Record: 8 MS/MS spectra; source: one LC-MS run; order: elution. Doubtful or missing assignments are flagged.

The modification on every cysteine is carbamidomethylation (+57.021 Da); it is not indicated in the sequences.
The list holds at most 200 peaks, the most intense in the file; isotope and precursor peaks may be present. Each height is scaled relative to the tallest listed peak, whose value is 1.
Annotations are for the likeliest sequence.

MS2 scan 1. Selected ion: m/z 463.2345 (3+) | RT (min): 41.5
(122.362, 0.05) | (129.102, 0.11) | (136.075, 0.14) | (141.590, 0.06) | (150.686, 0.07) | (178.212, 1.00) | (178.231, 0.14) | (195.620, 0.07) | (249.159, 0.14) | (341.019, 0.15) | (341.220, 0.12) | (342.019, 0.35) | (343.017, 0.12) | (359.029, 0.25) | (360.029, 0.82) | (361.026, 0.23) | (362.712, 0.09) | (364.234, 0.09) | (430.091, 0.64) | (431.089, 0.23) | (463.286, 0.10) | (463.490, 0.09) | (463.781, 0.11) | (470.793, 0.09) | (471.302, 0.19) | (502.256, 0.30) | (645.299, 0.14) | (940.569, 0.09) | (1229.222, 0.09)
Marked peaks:
129.102 → y1-18
502.256 → y4
645.299 → b4
Suggested sequence: K[+114.0429]LCELQPEEK, tentative
Neutral mass: 1386.682 Da

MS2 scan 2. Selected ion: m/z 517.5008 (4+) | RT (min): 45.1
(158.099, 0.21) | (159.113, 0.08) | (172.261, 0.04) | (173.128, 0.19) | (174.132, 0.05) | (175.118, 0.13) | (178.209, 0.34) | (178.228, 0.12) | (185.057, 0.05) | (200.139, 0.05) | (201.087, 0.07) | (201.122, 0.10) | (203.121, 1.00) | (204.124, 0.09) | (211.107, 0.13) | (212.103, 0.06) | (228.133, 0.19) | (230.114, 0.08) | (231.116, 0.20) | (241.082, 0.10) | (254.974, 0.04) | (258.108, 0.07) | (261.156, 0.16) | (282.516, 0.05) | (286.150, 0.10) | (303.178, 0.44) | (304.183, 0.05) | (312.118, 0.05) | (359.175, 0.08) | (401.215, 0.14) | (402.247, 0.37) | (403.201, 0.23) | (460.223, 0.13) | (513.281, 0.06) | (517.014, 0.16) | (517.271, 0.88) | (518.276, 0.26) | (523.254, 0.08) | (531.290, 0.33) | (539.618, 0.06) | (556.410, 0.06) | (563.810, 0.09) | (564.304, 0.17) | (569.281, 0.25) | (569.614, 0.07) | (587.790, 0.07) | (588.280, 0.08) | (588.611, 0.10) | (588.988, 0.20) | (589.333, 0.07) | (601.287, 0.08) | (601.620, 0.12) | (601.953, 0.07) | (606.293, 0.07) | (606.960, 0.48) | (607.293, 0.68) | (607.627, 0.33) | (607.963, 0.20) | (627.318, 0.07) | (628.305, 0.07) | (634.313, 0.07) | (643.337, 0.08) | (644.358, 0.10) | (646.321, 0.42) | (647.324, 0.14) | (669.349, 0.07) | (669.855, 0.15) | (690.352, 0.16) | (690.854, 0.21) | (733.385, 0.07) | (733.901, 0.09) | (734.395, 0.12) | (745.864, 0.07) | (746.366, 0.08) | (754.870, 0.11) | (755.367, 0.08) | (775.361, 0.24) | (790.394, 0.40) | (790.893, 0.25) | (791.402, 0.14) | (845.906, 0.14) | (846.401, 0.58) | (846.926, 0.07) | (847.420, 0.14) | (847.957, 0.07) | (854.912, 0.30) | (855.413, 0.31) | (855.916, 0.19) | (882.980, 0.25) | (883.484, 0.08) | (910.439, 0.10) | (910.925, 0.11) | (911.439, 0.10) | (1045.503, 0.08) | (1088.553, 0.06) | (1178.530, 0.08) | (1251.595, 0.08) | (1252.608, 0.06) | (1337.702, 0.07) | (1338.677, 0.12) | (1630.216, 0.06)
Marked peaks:
175.118 → y1
200.139 → int. KA
201.087 → int. EA
203.121 → a2
204.124 → a2 M+1
228.133 → int. VQ
230.114 → int. QE-28
231.116 → b2
258.108 → int. QE
286.150 → y2-17
303.178 → y2
304.183 → y2 M+1
359.175 → b3
402.247 → y3
513.281 → y4-18
531.290 → y4
569.281 → y9^2+
606.293 → int. AEK[+114.0429]Y
628.305 → y5-18
646.321 → y5
647.324 → y5 M+1
690.352 → y10^2+
690.854 → y10^2+ M+1
745.864 → y11-18^2+
746.366 → y11-17^2+
754.870 → y11^2+
755.367 → y11^2+ M+1
775.361 → y6
790.394 → y12^2+
790.893 → y12^2+ M+1
791.402 → y12^2+ M+2
845.906 → y13-18^2+
846.401 → y7
854.912 → y13^2+
855.413 → y13^2+ M+1
855.916 → y13^2+ M+2
910.439 → y14-17^2+
Suggested sequence: MVQEAEK[+114.0429]YKAEDEVQR, good; alternatively MVQEAEKYK[+114.0429]AEDEVQR, speculative
The doubt is over which residue is modified.
Calculated monoisotopic mass: 2065.9739 Da
Share of listed intensity explained: 46%
Protein's organism: Homo sapiens
Neutral mass: 2065.974 Da

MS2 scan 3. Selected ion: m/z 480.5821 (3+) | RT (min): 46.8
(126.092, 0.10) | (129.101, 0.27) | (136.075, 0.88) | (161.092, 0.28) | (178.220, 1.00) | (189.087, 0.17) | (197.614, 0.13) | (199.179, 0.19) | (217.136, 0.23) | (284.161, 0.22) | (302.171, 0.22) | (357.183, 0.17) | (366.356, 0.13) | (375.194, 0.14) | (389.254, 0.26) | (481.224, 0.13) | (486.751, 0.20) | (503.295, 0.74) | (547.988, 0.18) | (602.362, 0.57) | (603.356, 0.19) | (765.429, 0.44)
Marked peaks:
129.101 → y1-18
136.075 → immonium Y
161.092 → a2
189.087 → b2
284.161 → b3-18
302.171 → b3
389.254 → y2
503.295 → y3
602.362 → y4
765.429 → y5
Suggested sequence: TSLMNQYVNK[+114.0429]K, firm
Calculated monoisotopic mass: 1438.7238 Da
Share of listed intensity explained: 59%
Protein's organism: Homo sapiens
Neutral mass: 1438.724 Da

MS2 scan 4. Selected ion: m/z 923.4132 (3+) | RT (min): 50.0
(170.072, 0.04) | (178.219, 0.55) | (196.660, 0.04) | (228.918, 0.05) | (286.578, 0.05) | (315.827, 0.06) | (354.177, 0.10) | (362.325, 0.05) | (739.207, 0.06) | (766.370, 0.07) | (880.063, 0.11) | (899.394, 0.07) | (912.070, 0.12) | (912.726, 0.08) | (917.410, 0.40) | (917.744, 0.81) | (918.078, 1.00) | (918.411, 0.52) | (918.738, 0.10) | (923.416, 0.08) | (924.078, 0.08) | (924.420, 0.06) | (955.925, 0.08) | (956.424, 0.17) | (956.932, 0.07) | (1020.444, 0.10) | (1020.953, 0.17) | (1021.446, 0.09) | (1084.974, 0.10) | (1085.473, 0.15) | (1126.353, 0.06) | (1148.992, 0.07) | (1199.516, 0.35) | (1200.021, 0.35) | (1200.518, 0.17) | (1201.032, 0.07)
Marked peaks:
354.177 → b2-17
766.370 → y6
917.410 → precursor-18^3+
917.744 → precursor-17^3+
918.078 → precursor-17^3+ M+1
918.411 → precursor-17^3+ M+2
918.738 → precursor-17^3+ M+3
923.416 → precursor^3+
955.925 → y16^2+
956.424 → y16^2+ M+1
956.932 → y16^2+ M+2
1020.444 → y17^2+
1020.953 → y17^2+ M+1
1021.446 → y17^2+ M+2
1084.974 → y18^2+
1085.473 → y18^2+ M+1
1148.992 → y19^2+
1199.516 → y20^2+
1200.021 → y20^2+ M+1
1200.518 → y20^2+ M+2
Suggested sequence: QK[+114.0429]TQEEGEERAESEQEAYLRED, good
Calculated monoisotopic mass: 2767.2169 Da
Share of listed intensity explained: 76%
Protein's organism: Homo sapiens
Neutral mass: 2767.218 Da

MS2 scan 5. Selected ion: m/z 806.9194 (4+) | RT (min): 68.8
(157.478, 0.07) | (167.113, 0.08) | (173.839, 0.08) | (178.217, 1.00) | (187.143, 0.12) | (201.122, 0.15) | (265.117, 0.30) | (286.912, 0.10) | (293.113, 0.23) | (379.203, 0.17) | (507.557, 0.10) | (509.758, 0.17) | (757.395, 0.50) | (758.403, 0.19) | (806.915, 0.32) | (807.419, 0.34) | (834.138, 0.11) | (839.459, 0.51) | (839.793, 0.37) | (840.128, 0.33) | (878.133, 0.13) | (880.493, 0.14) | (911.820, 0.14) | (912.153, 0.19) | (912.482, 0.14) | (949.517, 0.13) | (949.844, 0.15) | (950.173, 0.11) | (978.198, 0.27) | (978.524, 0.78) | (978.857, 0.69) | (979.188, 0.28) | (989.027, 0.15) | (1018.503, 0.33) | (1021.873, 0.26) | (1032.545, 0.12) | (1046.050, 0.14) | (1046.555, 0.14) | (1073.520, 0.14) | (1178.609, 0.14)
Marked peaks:
265.117 → a2
293.113 → b2
379.203 → y6^2+
757.395 → y6
758.403 → y6 M+1
806.915 → precursor^4+
839.459 → y21^3+
839.793 → y21^3+ M+1
840.128 → y21^3+ M+2
978.198 → y25^3+
1046.050 → y17^2+
1046.555 → y17^2+ M+1
Suggested sequence: YESLTDPSKLDSGK[+114.0429]ELHINLIPNKQDR, speculative; alternatively YESLTDPSK[+114.0429]LDSGKELHINLIPNKQDR, speculative
The doubt is over which residue is modified.
Neutral mass: 3223.648 Da

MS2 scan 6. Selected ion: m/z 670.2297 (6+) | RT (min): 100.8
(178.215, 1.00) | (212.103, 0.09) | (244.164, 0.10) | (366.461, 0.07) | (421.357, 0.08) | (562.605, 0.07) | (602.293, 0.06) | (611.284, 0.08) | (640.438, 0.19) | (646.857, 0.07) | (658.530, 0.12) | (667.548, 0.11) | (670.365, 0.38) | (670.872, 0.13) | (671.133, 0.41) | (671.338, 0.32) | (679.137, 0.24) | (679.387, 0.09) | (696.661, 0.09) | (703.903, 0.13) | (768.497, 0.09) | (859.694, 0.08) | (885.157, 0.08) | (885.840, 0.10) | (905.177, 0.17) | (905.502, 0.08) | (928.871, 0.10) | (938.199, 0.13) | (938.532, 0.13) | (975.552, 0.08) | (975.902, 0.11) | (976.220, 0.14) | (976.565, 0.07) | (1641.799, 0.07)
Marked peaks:
244.164 → y2
640.438 → y6
768.497 → y7
885.840 → b24^3+
975.552 → b27^3+
Suggested sequence: HLQLAIRNDEELNKLLGKVTIAQGGVLPNIQAVLLPK, tentative
Neutral mass: 4015.335 Da

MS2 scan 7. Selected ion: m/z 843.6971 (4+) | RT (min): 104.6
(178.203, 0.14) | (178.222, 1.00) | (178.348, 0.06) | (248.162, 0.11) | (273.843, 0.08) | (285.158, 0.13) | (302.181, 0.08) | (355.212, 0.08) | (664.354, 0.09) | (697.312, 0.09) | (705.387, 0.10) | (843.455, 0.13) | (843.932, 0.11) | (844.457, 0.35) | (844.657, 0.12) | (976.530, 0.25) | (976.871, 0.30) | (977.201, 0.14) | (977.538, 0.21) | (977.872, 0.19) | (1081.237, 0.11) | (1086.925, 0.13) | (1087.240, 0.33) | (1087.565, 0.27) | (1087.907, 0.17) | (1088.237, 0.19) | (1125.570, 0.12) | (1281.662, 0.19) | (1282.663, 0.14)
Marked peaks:
248.162 → y2
285.158 → b3
664.354 → y6
705.387 → y13^2+
976.530 → y25^3+
976.871 → y25^3+ M+1
977.201 → y25^3+ M+2
977.538 → y25^3+ M+3
1125.570 → y10
1281.662 → y12
1282.663 → y12 M+1
Suggested sequence: IGNCPFSQRLFMVLWLKGVTFNVTTVDTK, good
Calculated monoisotopic mass: 3370.7570 Da
Share of listed intensity explained: 33%
Protein's organism: Homo sapiens
Neutral mass: 3370.759 Da

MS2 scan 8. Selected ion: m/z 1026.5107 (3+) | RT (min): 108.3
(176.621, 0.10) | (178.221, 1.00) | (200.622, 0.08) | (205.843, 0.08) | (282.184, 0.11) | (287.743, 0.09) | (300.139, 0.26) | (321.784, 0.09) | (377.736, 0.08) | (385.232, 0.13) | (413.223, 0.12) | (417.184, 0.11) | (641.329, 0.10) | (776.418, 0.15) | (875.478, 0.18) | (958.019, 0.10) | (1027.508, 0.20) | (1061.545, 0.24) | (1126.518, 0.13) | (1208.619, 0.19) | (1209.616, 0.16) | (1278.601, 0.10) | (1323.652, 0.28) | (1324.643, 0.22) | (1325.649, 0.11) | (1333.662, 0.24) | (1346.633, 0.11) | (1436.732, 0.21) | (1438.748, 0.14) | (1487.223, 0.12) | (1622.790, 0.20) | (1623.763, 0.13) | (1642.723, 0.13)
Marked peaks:
282.184 → int. PAI
300.139 → b3
413.223 → b4
641.329 → b6
776.418 → y7
875.478 → y8
1061.545 → y10
1208.619 → y11
1209.616 → y11 M+1
1323.652 → y12
1436.732 → y13
1622.790 → y14
1623.763 → b14-18
Suggested sequence: MPAILDGEEAVSK[+114.0429]WLDFGEVSTQEALK, good
Calculated monoisotopic mass: 3076.5063 Da
Share of listed intensity explained: 41%
Protein's organism: Homo sapiens
Neutral mass: 3076.510 Da

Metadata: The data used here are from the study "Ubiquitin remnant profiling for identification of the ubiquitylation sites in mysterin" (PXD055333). The biological source of the sample is Homo sapiens. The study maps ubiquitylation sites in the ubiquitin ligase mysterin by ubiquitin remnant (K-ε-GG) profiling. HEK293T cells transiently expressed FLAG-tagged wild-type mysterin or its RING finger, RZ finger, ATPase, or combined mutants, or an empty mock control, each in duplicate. The proteins underwent trypsin digestion. Fragmentation was carried out by HCD, with Orbitrap Fusion Lumos as the instrument.